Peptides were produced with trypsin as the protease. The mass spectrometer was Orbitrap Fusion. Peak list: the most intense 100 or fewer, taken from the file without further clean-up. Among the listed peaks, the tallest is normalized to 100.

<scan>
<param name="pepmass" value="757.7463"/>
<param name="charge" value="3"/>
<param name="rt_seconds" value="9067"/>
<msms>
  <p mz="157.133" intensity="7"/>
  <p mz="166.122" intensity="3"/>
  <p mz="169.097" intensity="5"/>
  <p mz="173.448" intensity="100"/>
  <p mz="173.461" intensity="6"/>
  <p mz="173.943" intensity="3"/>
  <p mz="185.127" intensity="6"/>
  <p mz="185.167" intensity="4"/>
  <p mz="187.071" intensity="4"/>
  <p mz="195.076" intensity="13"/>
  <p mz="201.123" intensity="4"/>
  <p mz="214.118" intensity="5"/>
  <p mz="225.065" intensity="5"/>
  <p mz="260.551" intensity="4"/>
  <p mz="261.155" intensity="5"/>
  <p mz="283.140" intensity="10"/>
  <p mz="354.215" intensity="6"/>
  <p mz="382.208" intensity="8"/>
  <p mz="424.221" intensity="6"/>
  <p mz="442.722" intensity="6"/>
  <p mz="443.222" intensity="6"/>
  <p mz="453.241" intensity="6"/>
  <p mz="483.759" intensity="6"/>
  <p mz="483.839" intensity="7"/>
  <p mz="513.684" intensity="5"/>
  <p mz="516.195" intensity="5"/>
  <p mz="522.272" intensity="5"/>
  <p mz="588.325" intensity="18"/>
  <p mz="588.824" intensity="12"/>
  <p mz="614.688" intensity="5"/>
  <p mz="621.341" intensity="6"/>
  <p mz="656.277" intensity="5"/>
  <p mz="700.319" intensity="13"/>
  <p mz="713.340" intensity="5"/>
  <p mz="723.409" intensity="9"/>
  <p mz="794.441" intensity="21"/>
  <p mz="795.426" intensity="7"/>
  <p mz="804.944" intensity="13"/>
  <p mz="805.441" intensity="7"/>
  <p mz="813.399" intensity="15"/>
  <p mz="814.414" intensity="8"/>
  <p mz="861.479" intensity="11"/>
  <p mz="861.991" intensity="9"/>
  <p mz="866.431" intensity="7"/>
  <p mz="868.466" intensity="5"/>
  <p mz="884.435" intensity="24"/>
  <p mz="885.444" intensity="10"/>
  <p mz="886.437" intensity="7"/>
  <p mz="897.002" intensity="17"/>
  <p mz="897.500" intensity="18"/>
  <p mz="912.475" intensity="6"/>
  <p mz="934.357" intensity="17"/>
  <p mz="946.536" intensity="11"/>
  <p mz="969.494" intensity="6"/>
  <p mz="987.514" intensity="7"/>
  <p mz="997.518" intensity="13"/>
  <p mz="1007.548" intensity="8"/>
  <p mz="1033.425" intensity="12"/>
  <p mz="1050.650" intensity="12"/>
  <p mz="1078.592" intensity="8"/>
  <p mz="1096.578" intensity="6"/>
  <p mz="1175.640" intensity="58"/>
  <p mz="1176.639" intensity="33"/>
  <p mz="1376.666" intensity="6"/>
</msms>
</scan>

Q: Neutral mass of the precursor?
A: Multiplying (m/z − 1.00728) by 3 gives a neutral mass of 2270.217 Da.

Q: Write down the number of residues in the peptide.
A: Its length is 22 residues.

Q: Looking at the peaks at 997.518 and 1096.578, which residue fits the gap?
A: That is a gap of 99.060, so it matches valine (V) (residue mass 99.068).

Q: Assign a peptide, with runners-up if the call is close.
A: IAN(deam)GDLDIALVPANVASVLYNK
ID confidence: 90%

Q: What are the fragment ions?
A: a2 157.133; b2 185.127; y2 261.155; int(PAN) 283.140; int(VPAN) 382.208; y3 424.221; y11(2+) 588.325; y11(2+) M+1 588.824; b7 700.319; y6 723.409; y7 794.441; b8 813.399; b9-H2O 866.431; b9 884.435; b9 M+1 885.444; b10 997.518; y9 1007.548; y10 1078.592; b11 1096.578; y11 1175.640; y11 M+1 1176.639

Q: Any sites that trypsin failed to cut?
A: Count: 0.